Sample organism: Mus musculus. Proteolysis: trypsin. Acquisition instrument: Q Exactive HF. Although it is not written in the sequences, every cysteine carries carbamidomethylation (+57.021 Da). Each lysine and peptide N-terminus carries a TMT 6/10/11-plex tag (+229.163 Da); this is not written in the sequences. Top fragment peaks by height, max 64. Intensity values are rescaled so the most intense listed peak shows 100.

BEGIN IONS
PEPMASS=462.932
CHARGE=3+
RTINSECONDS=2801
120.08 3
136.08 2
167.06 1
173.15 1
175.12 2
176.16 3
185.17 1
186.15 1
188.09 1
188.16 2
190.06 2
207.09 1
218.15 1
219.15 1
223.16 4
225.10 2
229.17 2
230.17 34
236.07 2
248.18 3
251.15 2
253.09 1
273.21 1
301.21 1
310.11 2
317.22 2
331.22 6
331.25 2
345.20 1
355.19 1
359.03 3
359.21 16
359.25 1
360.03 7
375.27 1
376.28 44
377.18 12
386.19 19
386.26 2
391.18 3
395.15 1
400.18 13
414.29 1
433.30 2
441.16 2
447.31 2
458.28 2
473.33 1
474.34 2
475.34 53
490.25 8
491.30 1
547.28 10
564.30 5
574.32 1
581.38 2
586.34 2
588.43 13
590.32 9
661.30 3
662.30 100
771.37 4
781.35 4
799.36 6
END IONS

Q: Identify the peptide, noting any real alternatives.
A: {"EMGDHLVK": "99%"}

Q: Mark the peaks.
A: 223.16 -> internal HL-28 | 225.10 -> internal DH-28 | 230.17 -> intact tag | 251.15 -> internal HL | 253.09 -> internal DH | 310.11 -> internal GDH | 331.22 -> a1 | 359.21 -> b1 | 359.25 -> y1-17 | 376.28 -> y1 | 391.18 -> b5-18^2 | 400.18 -> b5^2 | 441.16 -> internal MGDH | 475.34 -> y2 | 490.25 -> b2 | 547.28 -> b3 | 588.43 -> y3 | 662.30 -> b4 | 771.37 -> a5 | 781.35 -> b5-18 | 799.36 -> b5